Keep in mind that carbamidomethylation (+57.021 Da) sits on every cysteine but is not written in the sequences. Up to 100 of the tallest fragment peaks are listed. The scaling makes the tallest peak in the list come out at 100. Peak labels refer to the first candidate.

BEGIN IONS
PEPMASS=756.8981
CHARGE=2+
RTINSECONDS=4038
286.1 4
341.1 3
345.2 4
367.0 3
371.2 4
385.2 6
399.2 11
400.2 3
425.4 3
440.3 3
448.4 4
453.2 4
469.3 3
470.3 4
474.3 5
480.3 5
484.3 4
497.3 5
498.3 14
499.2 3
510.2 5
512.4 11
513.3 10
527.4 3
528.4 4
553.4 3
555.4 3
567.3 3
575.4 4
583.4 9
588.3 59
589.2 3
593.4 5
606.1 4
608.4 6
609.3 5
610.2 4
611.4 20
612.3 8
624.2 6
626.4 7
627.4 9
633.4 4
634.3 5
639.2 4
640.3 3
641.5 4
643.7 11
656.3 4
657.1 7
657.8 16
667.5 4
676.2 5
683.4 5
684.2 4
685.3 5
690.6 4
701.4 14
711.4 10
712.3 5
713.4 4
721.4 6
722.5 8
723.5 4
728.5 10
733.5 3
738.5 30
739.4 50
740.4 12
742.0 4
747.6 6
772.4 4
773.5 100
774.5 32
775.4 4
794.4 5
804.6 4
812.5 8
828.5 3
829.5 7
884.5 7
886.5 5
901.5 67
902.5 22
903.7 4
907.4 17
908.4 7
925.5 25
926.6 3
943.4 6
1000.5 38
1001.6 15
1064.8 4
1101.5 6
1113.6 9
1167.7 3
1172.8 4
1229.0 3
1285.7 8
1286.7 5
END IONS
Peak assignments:
- 588.3: y_5
- 701.4: y_6
- 772.4: y_7
- 829.5: y_8
- 886.5: y_9
- 943.4: y_10
- 1000.5: y_11
- 1101.5: y_12
- 1285.7: y_14
- 643.7: y_14^2
- 513.3: b_5
- 627.4: b_7
- 812.5: b_10
- 925.5: b_11
- 474.3: y_4-NH3
- 683.4: y_6-H2O
- 794.4: b_10-H2O
- 907.4: b_11-H2O
- 589.2: y_5+i
- 926.6: b_11+i
- 1001.6: y_11+i
- 1286.7: y_14+i
Best candidate: NILATGGGGALPGMQR [secure]
Formula: C63H109N21O20S | Monoisotopic mass: 1511.7878 Da | Error: -4.1 ppm | Cleavages seen: 9 of 15

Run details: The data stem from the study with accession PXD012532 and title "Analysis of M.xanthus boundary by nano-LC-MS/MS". Sample species: Myxococcus xanthus DK 1622. Cleavage enzyme: trypsin. Acquisition details: instrument LTQ Orbitrap Velos, fragmentation CID. Fragment masses are of low resolution, good to about 0.5 m/z.